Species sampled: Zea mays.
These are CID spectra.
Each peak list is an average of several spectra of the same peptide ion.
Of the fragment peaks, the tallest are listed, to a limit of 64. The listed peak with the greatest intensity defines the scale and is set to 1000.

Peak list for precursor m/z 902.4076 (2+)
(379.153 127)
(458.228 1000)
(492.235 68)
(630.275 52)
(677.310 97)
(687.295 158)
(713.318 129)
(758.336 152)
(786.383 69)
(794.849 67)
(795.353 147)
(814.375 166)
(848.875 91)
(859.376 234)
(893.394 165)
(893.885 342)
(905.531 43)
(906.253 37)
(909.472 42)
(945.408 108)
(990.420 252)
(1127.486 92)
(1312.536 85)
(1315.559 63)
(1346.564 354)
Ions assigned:
| m/z | ion |
|---|---|
| 379.15 | b(3) |
| 458.23 | y(4) |
| 492.24 | b(4) |
| 630.28 | y(6) |
| 677.31 | b(6) |
| 687.30 | y(7) |
| 713.32 | y(14)^2 |
| 758.34 | y(8) |
| 786.38 | a(7) |
| 794.85 | y(15)^2 |
| 814.38 | b(7) |
| 859.38 | y(9) |
| 893.39 | p-H2O^2 |
| 893.89 | p-NH3^2 |
| 945.41 | b(8) |
| 990.42 | y(10) |
| 1127.49 | y(11) |
| 1312.54 | y(13) |
| 1346.56 | b(13) |
Assignment: NTYLGQHMTAGGDPGER
How sure: 0.99
Also possible: nothing close
Chemical formula: C74H114N24O27S; Monoisotopic mass: 1802.8006 Da; Share of listed intensity explained: 90%